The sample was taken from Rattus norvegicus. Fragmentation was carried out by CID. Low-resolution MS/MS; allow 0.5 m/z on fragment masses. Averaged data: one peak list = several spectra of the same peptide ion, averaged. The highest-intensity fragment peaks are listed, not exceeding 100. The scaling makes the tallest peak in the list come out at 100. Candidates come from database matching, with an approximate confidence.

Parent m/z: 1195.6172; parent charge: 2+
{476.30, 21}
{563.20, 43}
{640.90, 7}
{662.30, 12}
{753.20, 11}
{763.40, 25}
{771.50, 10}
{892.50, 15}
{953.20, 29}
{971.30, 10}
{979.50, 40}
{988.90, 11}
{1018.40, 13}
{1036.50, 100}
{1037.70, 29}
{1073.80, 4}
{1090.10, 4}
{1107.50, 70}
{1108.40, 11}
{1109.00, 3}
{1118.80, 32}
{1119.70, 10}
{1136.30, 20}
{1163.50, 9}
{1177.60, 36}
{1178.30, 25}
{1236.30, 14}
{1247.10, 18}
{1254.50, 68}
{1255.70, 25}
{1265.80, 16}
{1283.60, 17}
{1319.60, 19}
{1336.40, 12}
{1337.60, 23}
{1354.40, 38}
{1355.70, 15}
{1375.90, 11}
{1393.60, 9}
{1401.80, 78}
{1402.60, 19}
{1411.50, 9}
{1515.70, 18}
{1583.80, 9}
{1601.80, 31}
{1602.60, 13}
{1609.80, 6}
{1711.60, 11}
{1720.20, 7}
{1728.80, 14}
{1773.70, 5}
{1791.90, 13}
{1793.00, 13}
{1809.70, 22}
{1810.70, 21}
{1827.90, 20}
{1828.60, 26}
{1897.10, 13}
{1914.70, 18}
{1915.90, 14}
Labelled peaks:
y4 476.30
y5 +S 563.20
y6 +V 662.30
y7 +T 763.40
y8 +E 892.50
y9 +S 979.50
y10 +G 1036.50
y11 +A 1107.50
y12 +F 1254.50
y13 +F 1401.80
y15 +SL 1601.80
b11 1283.60
b16 1728.80
b17 +V 1827.90
y10-H2O 1018.40
y15-H2O 1583.80
b7-H2O 771.50
b12-NH3 1337.60
b13-H2O 1393.60
b15-H2O 1609.80
y10+i 1037.70
y11+i 1108.40
y12+i 1255.70
Possible sequences:
1. NLVM[+15.9949]TTLSLFFAGSETVSSTLR	0.99
Calculated monoisotopic mass: 2389.2199 Da
Intensity explained: 54%
Bond coverage: 11 of 21
Organism: Rattus norvegicus